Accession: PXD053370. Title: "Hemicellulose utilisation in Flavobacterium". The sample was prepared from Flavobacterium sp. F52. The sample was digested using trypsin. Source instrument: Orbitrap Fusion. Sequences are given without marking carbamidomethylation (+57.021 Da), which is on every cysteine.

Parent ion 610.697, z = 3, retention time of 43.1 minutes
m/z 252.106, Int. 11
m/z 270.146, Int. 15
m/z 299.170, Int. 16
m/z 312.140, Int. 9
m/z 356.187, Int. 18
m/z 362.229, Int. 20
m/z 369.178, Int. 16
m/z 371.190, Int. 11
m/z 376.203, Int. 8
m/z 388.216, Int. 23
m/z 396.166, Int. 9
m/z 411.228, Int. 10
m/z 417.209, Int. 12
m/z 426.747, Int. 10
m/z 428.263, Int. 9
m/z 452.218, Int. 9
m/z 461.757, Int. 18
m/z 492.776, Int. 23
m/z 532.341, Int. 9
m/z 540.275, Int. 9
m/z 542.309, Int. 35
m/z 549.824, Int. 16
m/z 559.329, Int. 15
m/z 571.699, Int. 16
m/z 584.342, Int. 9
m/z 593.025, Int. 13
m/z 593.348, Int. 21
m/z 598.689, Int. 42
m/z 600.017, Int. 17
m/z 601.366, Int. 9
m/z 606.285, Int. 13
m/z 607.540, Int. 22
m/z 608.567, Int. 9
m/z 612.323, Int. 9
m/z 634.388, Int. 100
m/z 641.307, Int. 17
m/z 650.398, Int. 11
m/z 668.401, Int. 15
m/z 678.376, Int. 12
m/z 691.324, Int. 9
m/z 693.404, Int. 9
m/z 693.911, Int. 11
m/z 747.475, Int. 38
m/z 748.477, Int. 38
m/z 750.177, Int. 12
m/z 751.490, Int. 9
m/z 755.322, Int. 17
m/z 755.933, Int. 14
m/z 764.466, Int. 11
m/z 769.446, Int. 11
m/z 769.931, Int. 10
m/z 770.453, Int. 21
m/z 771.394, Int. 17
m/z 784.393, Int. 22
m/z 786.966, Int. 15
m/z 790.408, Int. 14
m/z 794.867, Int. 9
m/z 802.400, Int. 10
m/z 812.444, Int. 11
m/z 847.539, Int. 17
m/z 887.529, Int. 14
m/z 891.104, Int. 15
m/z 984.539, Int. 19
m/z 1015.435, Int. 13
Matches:
1. KIANLGATTNVLLNFLK - 0.90
Mods: none
Calculated mass: 1829.0775 Da
Matched intensity: 28%
Bond coverage: 5 of 16
Residues whose order the peaks leave open: K1-A7, T9-N10, L13-K17
Peak assignments: [(634.388, "y5+"), (747.475, "y6+"), (668.401, "b7+"), (769.446, "b8+"), (984.539, "b10+"), (492.776, "b10++"), (542.309, "b11++"), (693.404, "y13-H2O++"), (693.911, "y13-NH3++"), (650.398, "b7-H2O+"), (426.747, "b9-H2O++"), (299.170, "internal-IAN")]